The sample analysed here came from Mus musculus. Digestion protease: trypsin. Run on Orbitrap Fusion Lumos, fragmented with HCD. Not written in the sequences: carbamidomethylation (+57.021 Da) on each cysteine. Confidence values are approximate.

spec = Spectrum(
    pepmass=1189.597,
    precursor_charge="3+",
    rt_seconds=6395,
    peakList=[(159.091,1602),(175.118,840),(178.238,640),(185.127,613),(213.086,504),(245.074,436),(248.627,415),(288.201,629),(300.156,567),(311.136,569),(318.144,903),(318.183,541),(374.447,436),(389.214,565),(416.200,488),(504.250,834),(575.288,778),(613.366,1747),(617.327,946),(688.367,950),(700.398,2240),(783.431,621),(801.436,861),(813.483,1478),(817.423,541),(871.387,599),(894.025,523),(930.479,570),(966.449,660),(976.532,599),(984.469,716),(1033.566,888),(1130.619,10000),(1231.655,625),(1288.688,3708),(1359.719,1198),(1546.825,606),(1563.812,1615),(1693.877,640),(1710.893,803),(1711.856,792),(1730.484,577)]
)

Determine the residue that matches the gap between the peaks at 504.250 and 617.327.
The gap amounts to 113.077; the matching residue is leucine or isoleucine (L/I) at residue mass 113.084.

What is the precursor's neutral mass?
3565.769 Da, calculated as (m/z − 1.00728) × 3.

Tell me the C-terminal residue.
Arginine [R].

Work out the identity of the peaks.
y1 +R: 175.118
y2 +L: 288.201
y5 +PEV: 613.366
y6 +S: 700.398
y7 +L: 813.483
y8 +Y: 976.532
y9 +G: 1033.566
y10 +P: 1130.619
y11 +T: 1231.655
y12 +G: 1288.688
y13 +A: 1359.719
y15 +GF: 1563.812
y16 +F: 1710.893
b2 +LA: 185.127
b3 +D: 300.156
b5 +FG: 504.250
b6 +L: 617.327
b7 +A: 688.367
b8 +I: 801.436
b9 +E: 930.479
y16-NH3: 1693.877
b8-H2O: 783.431
internal-PGY: 318.144
internal-FGL: 318.183
imm W: 159.091

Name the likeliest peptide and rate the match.
LADFGLAIEVQGEQQAWFGFAGTPGYLSPEVLR [probable]

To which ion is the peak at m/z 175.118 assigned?
m/z 175.118 is due to y1, that is, the last residue (R), charge 1+.

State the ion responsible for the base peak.
The ion y10 gives the peak at m/z 1130.619; it corresponds to the last 10 residues (PGYLSPEVLR), charge 1+.